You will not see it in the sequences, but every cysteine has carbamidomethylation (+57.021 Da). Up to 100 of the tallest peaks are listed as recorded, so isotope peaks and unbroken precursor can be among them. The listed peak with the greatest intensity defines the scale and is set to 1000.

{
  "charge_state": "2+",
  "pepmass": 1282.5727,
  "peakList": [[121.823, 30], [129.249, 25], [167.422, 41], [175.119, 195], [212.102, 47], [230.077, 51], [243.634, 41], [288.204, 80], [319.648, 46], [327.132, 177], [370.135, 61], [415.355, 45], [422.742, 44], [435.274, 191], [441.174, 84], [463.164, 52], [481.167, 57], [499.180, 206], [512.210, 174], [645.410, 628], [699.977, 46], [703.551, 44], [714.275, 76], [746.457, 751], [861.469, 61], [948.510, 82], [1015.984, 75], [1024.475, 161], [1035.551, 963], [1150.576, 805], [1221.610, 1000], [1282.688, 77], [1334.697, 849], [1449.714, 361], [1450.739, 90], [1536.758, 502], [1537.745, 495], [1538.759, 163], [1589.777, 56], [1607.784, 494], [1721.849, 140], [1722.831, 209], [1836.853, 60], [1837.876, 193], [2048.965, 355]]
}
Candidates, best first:
#1 GGDGTEPNDNASDLADSSDTPLFLR, secure, 99%
Explained intensity: 79%
Bonds covered: 17 of 24
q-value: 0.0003
From protein: Active breakpoint cluster region-related protein (LOC113499010, A0A7E5W3B9)
Location: 425-449
Species: Trichoplusia ni
Explained peaks: 175.119 y1; 212.102 internal PN; 230.077 b3; 288.204 y2; 327.132 internal PND; 370.135 b5-H2O; 435.274 y3; 441.174 internal PNDN; 499.180 b6-H2O; 512.210 internal PNDNA; 645.410 y5; 746.457 y6; 948.510 y8; 1015.984 y19-NH3^2; 1024.475 y19^2; 1035.551 y9; 1150.576 y10; 1221.610 y11; 1334.697 y12; 1449.714 y13; 1536.758 y14; 1589.777 y15-H2O; 1607.784 y15; 1721.849 y16; 1836.853 y17

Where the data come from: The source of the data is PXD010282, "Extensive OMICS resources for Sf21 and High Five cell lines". Organisms in this study: Spodoptera frugiperda and Trichoplusia ni. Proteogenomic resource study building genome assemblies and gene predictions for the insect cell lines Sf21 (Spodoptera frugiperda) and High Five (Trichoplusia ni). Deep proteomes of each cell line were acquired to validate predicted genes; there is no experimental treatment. Sample details: strain: High Five; material: cells; extract: tryptic peptides, high pH reversed-phase prefractionated; method: MaxQuant Andromeda peak list, HCD FTMS. The digesting enzyme was trypsin. Fragment m/z values are singly charged equivalents where a charge could be assigned, and as recorded otherwise.